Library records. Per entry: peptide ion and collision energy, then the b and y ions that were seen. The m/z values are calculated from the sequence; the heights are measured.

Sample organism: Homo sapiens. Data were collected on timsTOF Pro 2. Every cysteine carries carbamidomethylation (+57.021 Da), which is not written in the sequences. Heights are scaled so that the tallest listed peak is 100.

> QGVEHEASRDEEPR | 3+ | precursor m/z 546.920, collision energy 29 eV
(677.803 100) = y11²⁺
(755.848 48) = y13²⁺
(544.752 38) = y9²⁺
(727.337 34) = y12²⁺
(613.281 33) = y10²⁺
(401.196 32) = y6²⁺
(272.172 30) = y2
(684.295 26) = b12²⁺
(401.214 25) = y3
(480.231 22) = y8²⁺
(645.284 18) = y5
(530.257 17) = y4
(680.300 15) = b6

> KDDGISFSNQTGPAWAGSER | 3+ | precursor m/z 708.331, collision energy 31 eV
(437.214 100) = y8²⁺
(763.362 72) = b7
(597.275 65) = b11²⁺
(465.725 63) = y9²⁺
(705.331 52) = y6
(482.722 51) = b9²⁺
(448.215 47) = y4
(616.294 46) = b6
(353.169 45) = y6²⁺
(873.421 44) = y8
(519.252 44) = y5
(637.300 39) = y12²⁺
(709.831 38) = b14²⁺
(1031.490 37) = y10
(776.369 36) = y7
(930.443 35) = y9
(680.816 35) = y13²⁺
(674.312 34) = b13²⁺
(580.278 34) = y11²⁺
(802.871 32) = b15²⁺
(964.437 32) = b9
(425.701 32) = b8²⁺
(529.262 32) = b5
(838.389 32) = b16²⁺
(416.178 32) = b4
(546.751 28) = b10²⁺
(850.394 28) = b8
(625.786 27) = b12²⁺
(1092.496 26) = b10
(1250.565 25) = b12
(910.416 23) = b18²⁺
(1159.549 20) = y11
(1273.592 20) = y12
(1193.543 13) = b11
(516.249 11) = y10²⁺

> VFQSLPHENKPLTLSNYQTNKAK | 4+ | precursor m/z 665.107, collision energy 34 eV
(746.401 100) = b13²⁺
(1042.050 82) = y18²⁺
(689.394 76) = y6
(583.812 72) = y10²⁺
(1142.108 65) = y20²⁺
(375.203 57) = b3
(924.994 57) = y16²⁺
(483.754 56) = y8²⁺
(690.878 51) = y12²⁺
(739.404 50) = y13²⁺
(575.319 50) = b5
(346.245 44) = y3
(993.524 44) = y17²⁺
(460.288 43) = y4
(1477.801 41) = y13
(634.336 39) = y11²⁺
(1267.664 39) = y11
(852.457 38) = y7
(247.144 37) = b2
(938.473 36) = b8
(903.481 36) = b16²⁺
(1098.592 34) = y19²⁺
(966.500 33) = y8
(672.372 32) = b6
(803.452 32) = y14²⁺
(860.473 29) = y15²⁺
(1166.616 28) = y10
(561.336 26) = y5
(527.270 21) = y9²⁺
(462.235 20) = b4
(1099.566 17) = b19²⁺
(1180.611 14) = b10
(1053.532 8) = y9

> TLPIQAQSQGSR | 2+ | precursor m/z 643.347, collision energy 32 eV
(319.172 100) = y3
(447.231 89) = y4
(861.417 88) = y8
(967.521 72) = b9
(1071.554 63) = y10
(974.501 58) = y9
(733.359 56) = y7

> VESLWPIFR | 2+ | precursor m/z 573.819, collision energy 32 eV
(718.404 100) = y5
(532.324 81) = y4
(831.488 75) = y6
(918.520 72) = y7
(615.314 36) = b5
(316.150 36) = b3
(229.118 35) = b2
(1047.562 21) = y8

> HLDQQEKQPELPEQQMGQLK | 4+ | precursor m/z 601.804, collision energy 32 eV
(504.249 100) = b8²⁺
(617.297 99) = b10²⁺
(552.775 86) = b9²⁺
(832.435 84) = y7
(445.277 79) = y4
(914.945 76) = b15²⁺
(366.177 73) = b3
(673.839 68) = b11²⁺
(704.376 67) = y6
(622.294 66) = b5
(751.337 58) = b6
(576.317 57) = y5
(879.432 39) = b7
(1007.490 37) = b8
(961.477 32) = y8
(1058.530 29) = y9

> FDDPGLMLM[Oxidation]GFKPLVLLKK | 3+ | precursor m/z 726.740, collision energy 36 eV
(645.404 100) = y11²⁺
(901.046 74) = y16²⁺
(824.009 46) = y14²⁺
(645.288 44) = b6
(1016.554 44) = b18²⁺
(501.376 42) = y4
(810.581 38) = y7
(958.559 35) = y17²⁺
(1016.073 33) = y18²⁺
(938.676 32) = y8
(767.467 32) = y13²⁺
(852.519 32) = y15²⁺
(532.204 29) = b5
(378.130 26) = b3
(1142.766 4) = y10

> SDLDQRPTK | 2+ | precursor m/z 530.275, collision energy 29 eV
(744.400 100) = y6
(715.337 81) = b6
(431.177 79) = b4
(857.484 75) = y7
(812.390 66) = b7
(629.373 61) = y5
(913.437 61) = b8

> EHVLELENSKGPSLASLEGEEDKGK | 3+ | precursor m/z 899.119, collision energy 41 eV
(332.229 100) = y3
(576.299 94) = y5
(1091.521 91) = y10
(590.304 82) = b10²⁺
(705.341 78) = y6
(758.878 77) = y15²⁺
(1044.526 76) = y20²⁺
(366.177 74) = b3
(762.363 74) = y7
(479.261 66) = b4
(1165.590 64) = y22²⁺
(1162.559 62) = y11
(721.388 61) = b6
(891.405 49) = y8
(1182.564 49) = b22²⁺
(1516.749 49) = y15
(1004.490 39) = y9
(1459.728 32) = y14

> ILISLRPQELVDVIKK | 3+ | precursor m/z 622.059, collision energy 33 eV
(819.501 100) = y14²⁺
(662.901 51) = y11²⁺
(719.443 46) = y12²⁺
(602.387 31) = y5
(701.456 30) = y6
(388.292 28) = y3
(876.043 25) = y15²⁺
(275.208 25) = y2
(1168.694 23) = y10
(762.959 23) = y13²⁺
(487.360 13) = y4
(1050.631 8) = b9